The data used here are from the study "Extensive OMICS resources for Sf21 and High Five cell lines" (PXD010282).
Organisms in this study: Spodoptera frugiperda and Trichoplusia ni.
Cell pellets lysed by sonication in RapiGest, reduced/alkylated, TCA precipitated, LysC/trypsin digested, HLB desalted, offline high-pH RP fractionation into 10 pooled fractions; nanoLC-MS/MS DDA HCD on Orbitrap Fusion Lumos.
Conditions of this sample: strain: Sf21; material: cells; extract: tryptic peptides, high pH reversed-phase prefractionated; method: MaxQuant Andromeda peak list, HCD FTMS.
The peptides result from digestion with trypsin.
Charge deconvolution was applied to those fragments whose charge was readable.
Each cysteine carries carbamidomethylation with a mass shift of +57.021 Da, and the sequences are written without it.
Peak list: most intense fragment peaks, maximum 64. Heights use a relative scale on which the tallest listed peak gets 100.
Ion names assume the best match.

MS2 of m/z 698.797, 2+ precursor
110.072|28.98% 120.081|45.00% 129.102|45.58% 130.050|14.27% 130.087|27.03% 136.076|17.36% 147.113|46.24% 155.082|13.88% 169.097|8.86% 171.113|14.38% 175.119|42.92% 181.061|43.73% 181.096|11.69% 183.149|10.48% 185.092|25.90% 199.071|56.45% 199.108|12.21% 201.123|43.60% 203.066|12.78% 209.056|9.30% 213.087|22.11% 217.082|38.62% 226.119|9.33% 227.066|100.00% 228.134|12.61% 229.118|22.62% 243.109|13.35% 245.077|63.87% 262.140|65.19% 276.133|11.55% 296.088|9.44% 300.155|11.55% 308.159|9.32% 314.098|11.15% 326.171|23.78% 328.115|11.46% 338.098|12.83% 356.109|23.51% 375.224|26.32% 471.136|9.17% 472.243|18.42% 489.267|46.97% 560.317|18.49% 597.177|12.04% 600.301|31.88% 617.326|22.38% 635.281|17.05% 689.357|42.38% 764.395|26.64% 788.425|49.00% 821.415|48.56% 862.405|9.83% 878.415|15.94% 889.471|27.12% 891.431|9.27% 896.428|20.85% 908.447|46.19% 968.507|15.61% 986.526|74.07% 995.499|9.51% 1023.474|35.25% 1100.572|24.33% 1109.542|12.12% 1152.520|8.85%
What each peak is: 120.081: immonium F; 129.102: y1-H2O; 130.087: y1-NH3; 147.113: y1; 201.123: int. LD-CO; 203.066: int. DS; 217.082: a2; 227.066: b2-H2O; 228.134: int. NL; 229.118: int. LD; 243.109: int. QN; 245.077: b2; 262.140: y2; 276.133: int. FQ; 356.109: b3-H2O; 375.224: y3; 471.136: b4-H2O; 472.243: y4-NH3; 489.267: y4; 600.301: y5-NH3; 617.326: y5; 764.395: y6; 821.415: y7; 908.447: y8; 1023.474: y9; 1152.520: y10
Best candidate: EDEDSGFQNLDK (99%)
PTMs: none
Monoisotopic mass: 1395.5790 Da
Backbone bonds with an ion: 10 of 11
Residues whose order the peaks leave open: E1-D2